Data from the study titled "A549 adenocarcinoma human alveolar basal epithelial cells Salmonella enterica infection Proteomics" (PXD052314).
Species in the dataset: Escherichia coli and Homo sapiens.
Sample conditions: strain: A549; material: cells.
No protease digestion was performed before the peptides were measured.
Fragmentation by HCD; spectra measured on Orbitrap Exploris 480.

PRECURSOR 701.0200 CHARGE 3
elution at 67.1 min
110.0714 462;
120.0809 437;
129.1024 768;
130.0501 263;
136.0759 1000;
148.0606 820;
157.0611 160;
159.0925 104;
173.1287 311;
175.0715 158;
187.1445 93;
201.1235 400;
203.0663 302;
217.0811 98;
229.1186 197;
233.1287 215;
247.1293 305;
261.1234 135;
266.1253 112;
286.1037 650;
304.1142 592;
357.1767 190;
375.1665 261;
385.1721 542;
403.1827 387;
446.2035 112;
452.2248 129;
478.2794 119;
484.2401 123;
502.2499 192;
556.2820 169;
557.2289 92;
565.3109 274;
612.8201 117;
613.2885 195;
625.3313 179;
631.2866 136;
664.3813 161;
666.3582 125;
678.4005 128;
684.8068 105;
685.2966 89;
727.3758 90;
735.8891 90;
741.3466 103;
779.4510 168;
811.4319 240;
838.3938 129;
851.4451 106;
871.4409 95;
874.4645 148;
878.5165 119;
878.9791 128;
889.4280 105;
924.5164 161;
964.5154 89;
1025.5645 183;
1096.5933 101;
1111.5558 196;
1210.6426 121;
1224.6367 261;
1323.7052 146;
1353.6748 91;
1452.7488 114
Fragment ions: 148.0606 y1, 247.1293 y2, 625.3313 y5, 811.4319 y7, 924.5164 y8, 1025.5645 y9, 1096.5933 y10, 1210.6426 y11, 735.8891 y13 2+, 203.0663 b2, 304.1142 b3, 403.1827 b4, 502.2499 b5, 130.0501 y1-H2O, 229.1186 y2-H2O, 1452.7488 y13-H2O, 727.3758 y13-NH3 2+, 286.1037 b3-H2O, 385.1721 b4-H2O, 484.2401 b5-H2O, 613.2885 b6-H2O, 175.0715 a2, 173.1287 int TV-CO, 201.1235 int TV, 217.0811 int DT, 233.1287 int PY-CO, 261.1234 int PY, 266.1253 int HQ, 375.1665 int PYN, 446.2035 int PYNA, 452.2248 int SVHQ, 478.2794 int VHQL, 110.0714 Imm-H, 136.0759 Imm-Y
Possible peptides:
1) SDTVVEPYNATLSVHQLVE (prob. 0.99)
Modifications: none
Formula: C92H145N23O33
Calculated mass: 2100.0375 Da
Mass error: +0.3 ppm
Explained intensity: 65%
Cleavages seen: 13 of 18
Precursor neutral mass: 2100.038 Da